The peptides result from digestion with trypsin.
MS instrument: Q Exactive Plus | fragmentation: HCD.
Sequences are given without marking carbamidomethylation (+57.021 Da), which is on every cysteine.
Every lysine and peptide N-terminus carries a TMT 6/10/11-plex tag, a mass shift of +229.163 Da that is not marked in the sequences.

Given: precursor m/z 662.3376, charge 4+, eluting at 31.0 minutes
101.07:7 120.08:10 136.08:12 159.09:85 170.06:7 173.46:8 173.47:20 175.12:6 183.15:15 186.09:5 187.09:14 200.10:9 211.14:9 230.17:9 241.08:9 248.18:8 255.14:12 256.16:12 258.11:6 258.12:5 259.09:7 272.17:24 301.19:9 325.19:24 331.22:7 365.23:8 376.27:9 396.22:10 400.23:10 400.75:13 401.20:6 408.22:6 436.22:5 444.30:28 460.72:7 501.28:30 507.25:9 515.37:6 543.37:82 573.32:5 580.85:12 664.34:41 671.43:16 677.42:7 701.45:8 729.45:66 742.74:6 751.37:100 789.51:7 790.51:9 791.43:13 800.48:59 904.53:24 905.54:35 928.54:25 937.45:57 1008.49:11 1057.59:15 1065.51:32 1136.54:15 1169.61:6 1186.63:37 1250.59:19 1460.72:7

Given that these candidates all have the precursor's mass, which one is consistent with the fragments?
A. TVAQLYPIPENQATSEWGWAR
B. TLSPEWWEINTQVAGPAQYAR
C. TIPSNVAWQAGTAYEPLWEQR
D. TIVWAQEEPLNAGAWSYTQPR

D: TIVWAQEEPLNAGAWSYTQPR. Matching the b and y ions to the spectrum gives 3 for A, 3 for B, 3 for C and 20 for D.

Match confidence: 90%
Peak annotations:
Imm-Q: 101.07
Imm-Y: 136.08
Imm-W: 159.09
y1: 175.12
internal-PL-28: 183.15
internal-NA: 186.09
internal-AQ: 200.10
internal-PL: 211.14
tag ion: 230.17
internal-EE-18: 241.08
y2-17: 255.14
internal-QE: 258.11
internal-WA: 258.12
internal-EE: 259.09
y2: 272.17
internal-PLN: 325.19
b1: 331.22
internal-PLNA: 396.22
y3: 400.23
b2: 444.30
y7-17(2+): 460.72
y4: 501.28
a3: 515.37
b3: 543.37
y5: 664.34
a4: 701.45
b4: 729.45
y6: 751.37
b5: 800.48
b6: 928.54
y7: 937.45
y8: 1008.49
b7: 1057.59
y9: 1065.51
y10: 1136.54
b8-17: 1169.61
b8: 1186.63
y11: 1250.59
y13: 1460.72